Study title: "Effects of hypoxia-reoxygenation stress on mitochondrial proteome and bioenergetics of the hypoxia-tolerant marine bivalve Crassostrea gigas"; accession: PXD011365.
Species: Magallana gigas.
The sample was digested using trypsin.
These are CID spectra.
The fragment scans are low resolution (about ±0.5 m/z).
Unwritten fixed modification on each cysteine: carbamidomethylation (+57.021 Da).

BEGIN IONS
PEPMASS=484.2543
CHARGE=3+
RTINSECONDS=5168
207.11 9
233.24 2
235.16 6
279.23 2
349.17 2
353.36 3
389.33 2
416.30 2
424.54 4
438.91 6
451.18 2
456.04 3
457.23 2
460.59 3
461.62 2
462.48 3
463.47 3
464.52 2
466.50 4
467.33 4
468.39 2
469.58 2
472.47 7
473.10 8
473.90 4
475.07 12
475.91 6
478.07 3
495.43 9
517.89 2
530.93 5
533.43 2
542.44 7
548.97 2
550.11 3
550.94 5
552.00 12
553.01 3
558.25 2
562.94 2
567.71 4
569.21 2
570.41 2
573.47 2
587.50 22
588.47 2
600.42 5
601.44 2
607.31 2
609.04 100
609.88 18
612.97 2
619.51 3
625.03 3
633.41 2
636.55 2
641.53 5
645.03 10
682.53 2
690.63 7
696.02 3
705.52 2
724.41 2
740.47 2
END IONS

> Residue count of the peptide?
12 amino acid residues.

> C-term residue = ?
Lysine [K].

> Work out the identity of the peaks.
y8++ (495.43); y9++ +L (552.00); y10++ +N (609.04); b2 +AY (235.16); b3 +N (349.17); b10++ (587.50); a2 (207.11)

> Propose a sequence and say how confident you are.
AYNLLVSHFQMK [firm]

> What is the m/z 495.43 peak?
The annotation at m/z 495.43 is y8++, which stands for the last 8 residues (LVSHFQMK), charge 2+.

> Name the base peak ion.
m/z 609.04 is identified as y10++, representing the last 10 residues (NLLVSHFQMK), charge 2+.

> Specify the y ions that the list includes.
y8, y9 and y10.

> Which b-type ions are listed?
b2, b3 and b10.